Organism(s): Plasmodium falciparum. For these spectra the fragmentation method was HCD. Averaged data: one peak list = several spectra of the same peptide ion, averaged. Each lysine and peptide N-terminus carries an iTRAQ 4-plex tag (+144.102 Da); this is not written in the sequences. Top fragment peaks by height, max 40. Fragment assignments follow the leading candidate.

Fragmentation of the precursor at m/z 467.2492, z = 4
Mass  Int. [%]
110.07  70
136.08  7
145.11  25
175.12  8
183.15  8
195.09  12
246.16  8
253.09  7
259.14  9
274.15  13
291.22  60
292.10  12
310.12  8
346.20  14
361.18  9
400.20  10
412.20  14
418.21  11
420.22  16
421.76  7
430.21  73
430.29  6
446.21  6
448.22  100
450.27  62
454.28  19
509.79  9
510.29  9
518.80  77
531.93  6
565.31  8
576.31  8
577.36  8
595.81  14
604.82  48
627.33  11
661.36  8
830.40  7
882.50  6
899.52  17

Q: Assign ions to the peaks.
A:
m/z 291.22: y1 +K
m/z 421.76: y5²⁺
m/z 899.52: y6 +G
m/z 450.27: y6²⁺
m/z 518.80: y7²⁺ +H
m/z 346.20: y7³⁺
m/z 576.31: y8²⁺ +D
m/z 604.82: y9²⁺ +G
m/z 661.36: y10²⁺ +I
m/z 274.15: b1 +E
m/z 361.18: b2 +S
m/z 448.22: b3 +S
m/z 830.40: b7
m/z 430.29: y2-NH3
m/z 577.36: y3-NH3
m/z 882.50: y6-NH3
m/z 509.79: y7-H2O²⁺
m/z 510.29: y7-NH3²⁺
m/z 595.81: y9-H2O²⁺
m/z 430.21: b3-H2O
m/z 246.16: a1
m/z 420.22: a3
m/z 195.09: HG internal
m/z 253.09: DH internal
m/z 310.12: GDH internal
m/z 110.07: imm. H
m/z 145.11: intact tag

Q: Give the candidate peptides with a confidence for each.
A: ESSPIGDHGTFFRK
Estimated confidence: very high

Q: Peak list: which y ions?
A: y1, y5, y6, y7, y8, y9 and y10.

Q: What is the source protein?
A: Cytoadherence-linked asexual protein 3.1 (CLAG3.1, O77310), residues 202 to 215.

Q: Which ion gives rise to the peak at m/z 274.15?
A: m/z 274.15 corresponds to b1, i.e. the first residue (E), charge 1+.